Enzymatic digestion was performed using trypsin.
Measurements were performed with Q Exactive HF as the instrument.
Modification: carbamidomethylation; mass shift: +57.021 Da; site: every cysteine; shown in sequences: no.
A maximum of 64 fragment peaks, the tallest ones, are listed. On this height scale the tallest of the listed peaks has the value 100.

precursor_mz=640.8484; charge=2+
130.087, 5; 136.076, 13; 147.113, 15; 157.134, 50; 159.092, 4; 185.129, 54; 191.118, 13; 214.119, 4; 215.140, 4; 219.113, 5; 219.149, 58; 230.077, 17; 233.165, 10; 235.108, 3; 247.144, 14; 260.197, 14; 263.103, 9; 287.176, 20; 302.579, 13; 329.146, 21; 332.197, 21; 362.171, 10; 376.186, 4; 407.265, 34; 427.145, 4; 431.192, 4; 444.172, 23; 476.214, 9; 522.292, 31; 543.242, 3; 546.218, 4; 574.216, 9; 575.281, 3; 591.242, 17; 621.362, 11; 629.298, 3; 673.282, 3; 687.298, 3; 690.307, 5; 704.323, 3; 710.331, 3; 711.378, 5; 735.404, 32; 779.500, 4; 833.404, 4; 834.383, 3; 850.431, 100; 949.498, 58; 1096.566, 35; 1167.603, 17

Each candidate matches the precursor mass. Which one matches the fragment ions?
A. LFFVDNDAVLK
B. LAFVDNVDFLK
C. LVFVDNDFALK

The peptide is LAFVDNVDFLK (B).

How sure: 99%
Peaks accounted for: 130.087 -> y(1)-NH3 | 147.113 -> y(1) | 157.134 -> a(2) | 185.129 -> b(2) | 191.118 -> AF-CO internal | 214.119 -> NV internal | 219.113 -> AF internal | 219.149 -> FV-CO internal | 230.077 -> DN internal | 235.108 -> DF-CO internal | 247.144 -> FV internal | 260.197 -> y(2) | 263.103 -> DF internal | 329.146 -> VDN internal | 332.197 -> b(3) | 362.171 -> FVD internal | 376.186 -> DFL internal | 407.265 -> y(3) | 444.172 -> DNVD internal | 476.214 -> FVDN internal | 522.292 -> y(4) | 621.362 -> y(5) | 735.404 -> y(6) | 833.404 -> y(7)-NH3 | 850.431 -> y(7) | 949.498 -> y(8) | 1096.566 -> y(9) | 1167.603 -> y(10)